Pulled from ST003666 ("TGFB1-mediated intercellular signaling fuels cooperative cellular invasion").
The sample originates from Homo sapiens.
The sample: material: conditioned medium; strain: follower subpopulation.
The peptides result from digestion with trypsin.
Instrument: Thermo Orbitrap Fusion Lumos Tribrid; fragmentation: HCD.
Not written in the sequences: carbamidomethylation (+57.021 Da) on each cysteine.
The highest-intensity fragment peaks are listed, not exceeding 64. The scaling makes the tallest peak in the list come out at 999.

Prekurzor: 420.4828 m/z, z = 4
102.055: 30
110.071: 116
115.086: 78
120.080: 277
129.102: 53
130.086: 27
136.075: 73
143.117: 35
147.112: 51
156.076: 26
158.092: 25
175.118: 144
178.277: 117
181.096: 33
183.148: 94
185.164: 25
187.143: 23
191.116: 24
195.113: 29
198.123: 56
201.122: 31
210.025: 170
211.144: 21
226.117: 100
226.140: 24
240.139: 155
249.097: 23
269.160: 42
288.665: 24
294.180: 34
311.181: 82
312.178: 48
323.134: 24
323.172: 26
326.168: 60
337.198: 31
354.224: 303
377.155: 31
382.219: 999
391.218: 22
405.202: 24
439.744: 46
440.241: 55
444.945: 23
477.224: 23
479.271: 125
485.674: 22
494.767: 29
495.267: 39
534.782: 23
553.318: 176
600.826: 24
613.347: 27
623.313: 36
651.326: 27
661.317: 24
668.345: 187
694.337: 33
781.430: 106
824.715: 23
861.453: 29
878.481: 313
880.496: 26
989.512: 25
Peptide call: RPGAPPPQPLDLQHR
Match confidence: confident
Competing matches: n/a
PTMs: none
Chemical formula: C74H119N25O20
Intensity explained: 67%
Source protein: Basement membrane-specific heparan sulfate proteoglycan core protein (HSPG2, P98160)
Protein positions: 4365-4379
Organism: Homo sapiens
Neutral mass: 1677.902 Da
Peptide ends: one end was not made by the enzyme
Order taken from the database: R1-G3, P7-Q8, L12-Q13
Fragment ions: y1+ 175.118, y2+ 312.178, y4+ 553.318, y5+ 668.345, y6+ 781.430, y6++ 391.218, y7+ 878.481, y7++ 439.744, y10++ 600.826, b3+ 311.181, b4+ 382.219, b5+ 479.271, b5++ 240.139, b6++ 288.665, y1-NH3+ 158.092, y7-NH3+ 861.453, y8-NH3+ 989.512, y8-H2O++ 494.767, a4+ 354.224, int PL-CO 183.148, int PP 195.113, int PQ-CO 198.123, int PL 211.144, int PQ 226.117, int PPQ 323.172, int PLD 326.168, imm H 110.071